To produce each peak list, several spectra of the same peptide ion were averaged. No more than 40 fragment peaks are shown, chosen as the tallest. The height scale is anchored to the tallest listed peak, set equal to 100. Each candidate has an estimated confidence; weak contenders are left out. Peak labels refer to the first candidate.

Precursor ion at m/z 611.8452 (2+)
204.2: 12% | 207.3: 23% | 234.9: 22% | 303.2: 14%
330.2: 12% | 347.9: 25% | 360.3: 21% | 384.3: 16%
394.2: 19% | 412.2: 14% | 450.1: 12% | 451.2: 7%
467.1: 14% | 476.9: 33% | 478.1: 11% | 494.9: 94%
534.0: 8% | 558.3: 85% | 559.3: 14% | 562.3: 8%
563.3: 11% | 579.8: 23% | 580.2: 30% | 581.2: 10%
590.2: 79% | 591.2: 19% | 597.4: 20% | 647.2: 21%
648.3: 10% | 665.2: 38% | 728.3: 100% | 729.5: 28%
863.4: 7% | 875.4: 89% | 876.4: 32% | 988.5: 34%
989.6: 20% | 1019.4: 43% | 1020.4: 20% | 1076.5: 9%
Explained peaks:
ion	m/z
y2 +GK	204.2
y3 +V	303.2
y4 +G	360.3
y6 +PT	558.3
y8 +LG	728.3
y9 +F	875.4
y10 +L	988.5
b2 +SF	234.9
b3 +L	347.9
b6 +FLG	665.2
b8 +PT	863.4
b10 +GV	1019.4
b11 +G	1076.5
b3-H2O	330.2
b5-H2O	590.2
b6-H2O	647.2
a4	467.1
a5	580.2
y10^2 or b4	494.9
y6 M+1	559.3
b5-H2O M+1	591.2
b6-H2O M+1	648.3
y9 M+1	876.4
y10 M+1	989.6
b10 M+1	1020.4
Sequence: SFLFLGPTGVGK
Estimated probability: 99%
Modifications: none
Elemental formula: C59H91N13O15
Matched intensity: 78%

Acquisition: Species: Escherichia coli. Ion dissociation was performed by CID. Low-resolution MS/MS; allow 0.5 m/z on fragment masses.